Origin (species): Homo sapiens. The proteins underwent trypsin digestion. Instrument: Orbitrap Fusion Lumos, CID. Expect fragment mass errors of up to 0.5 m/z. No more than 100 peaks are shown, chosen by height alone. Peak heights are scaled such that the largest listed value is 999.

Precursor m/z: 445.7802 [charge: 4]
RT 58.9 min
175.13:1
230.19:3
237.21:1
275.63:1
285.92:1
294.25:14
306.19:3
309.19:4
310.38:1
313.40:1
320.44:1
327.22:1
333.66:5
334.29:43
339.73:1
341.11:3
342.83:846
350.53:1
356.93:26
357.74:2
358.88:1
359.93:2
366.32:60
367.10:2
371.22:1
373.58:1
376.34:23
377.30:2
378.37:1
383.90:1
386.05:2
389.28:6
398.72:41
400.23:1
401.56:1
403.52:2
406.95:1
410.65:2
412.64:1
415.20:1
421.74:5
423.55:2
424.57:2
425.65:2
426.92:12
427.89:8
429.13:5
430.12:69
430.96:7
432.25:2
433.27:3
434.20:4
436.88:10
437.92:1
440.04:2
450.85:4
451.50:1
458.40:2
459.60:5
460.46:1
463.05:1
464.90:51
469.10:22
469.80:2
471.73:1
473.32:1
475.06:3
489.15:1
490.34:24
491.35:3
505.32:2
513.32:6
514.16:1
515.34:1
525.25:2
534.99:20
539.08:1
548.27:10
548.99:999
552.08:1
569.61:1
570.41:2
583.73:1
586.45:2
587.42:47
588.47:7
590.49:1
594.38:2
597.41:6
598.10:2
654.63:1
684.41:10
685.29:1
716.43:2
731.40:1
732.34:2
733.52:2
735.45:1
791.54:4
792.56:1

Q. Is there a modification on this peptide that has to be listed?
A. Yes, as follows: a TMT 6/10/11-plex tag on the N-terminus and a TMT 6/10/11-plex tag on K12.

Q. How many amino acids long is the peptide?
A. It contains 12 residues.

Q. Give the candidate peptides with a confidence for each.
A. (tmt)-IVVHLHPAPPNK(tmt) [confident, 99%]

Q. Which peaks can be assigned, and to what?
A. 548.99 b8++, 342.83 b7+++ or y4++, 464.90 b6++, 587.42 y3, 490.34 y2, 376.34 y1, 588.47 y3 M+1, 491.35 y2 M+1, 377.30 y1 M+1